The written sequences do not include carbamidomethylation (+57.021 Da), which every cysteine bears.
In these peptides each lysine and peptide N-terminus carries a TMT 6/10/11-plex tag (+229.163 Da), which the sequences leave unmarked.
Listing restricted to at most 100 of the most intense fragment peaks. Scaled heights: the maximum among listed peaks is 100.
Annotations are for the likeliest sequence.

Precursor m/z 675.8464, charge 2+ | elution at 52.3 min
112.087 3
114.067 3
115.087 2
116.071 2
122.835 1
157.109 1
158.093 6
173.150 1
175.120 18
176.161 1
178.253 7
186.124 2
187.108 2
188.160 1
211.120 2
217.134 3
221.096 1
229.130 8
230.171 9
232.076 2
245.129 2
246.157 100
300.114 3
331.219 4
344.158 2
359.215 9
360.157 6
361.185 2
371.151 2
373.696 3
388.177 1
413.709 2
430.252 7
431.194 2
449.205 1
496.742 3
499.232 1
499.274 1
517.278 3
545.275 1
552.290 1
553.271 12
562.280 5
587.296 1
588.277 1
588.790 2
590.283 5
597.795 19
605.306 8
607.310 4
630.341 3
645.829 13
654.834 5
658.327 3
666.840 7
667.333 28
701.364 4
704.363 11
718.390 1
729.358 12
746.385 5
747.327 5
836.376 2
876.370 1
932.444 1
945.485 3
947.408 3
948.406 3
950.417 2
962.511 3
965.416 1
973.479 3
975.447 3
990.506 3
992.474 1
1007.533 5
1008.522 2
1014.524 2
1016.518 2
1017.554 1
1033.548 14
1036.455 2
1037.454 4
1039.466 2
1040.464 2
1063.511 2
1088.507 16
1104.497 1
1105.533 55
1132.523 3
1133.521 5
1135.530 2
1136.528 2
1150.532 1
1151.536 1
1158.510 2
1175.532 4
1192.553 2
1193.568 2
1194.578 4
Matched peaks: y1 (175.120), y2 (246.157), y3 (361.185), y5 (605.306), y8 (992.474), y8++ (496.742), b1 (359.215), b2 (430.252), b3 (590.283), b4 (746.385), b4++ (373.696), b6 (990.506), b7 (1105.533), b7++ (553.271), b8++ (588.790), y1-H2O (157.109), y1-NH3 (158.093), y2-NH3 (229.130), y3-NH3 (344.158), y5-H2O (587.296), y5-NH3 (588.277), y8-NH3 (975.447), b4-NH3 (729.358), b5-NH3++ (413.709), b6-NH3 (973.479), b7-NH3 (1088.507), a1 (331.219), a4 (718.390), a6 (962.511), p-H2O++ (666.840), p-NH3++ (667.333), int. PF-CO (217.134), int. AC (232.076), int. PF (245.129), int. PFD (360.157), int. ACR (388.177), int. PFDA (431.194), imm. R-NH3 (112.087), whole tag (230.171)
Candidate sequences:
- EACRPFDAR: 99%
Modified residues: only the fixed ones
Formula: C54[13C]4H92N17[15N]O17S
Monoisotopic mass: 1349.6713 Da
Mass error: +5.1 ppm
Explained intensity: 65%
Backbone bonds with an ion: 7 of 8
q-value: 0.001
Organism: Desulfitobacterium hafniense
Observed mass: 1349.678 Da
Order not fixed by the main ion series: P5-F6

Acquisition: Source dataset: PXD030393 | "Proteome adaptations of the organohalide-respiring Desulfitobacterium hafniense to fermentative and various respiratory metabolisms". This sample is of Desulfitobacterium hafniense DCB-2 origin. Conditions of this sample: strain: DCB-2; material: cells; extract: OFF-Gel peptide fraction; fraction: 06. Digestion protease: trypsin. Spectra were acquired by HCD fragmentation; the instrument was Orbitrap Fusion Lumos.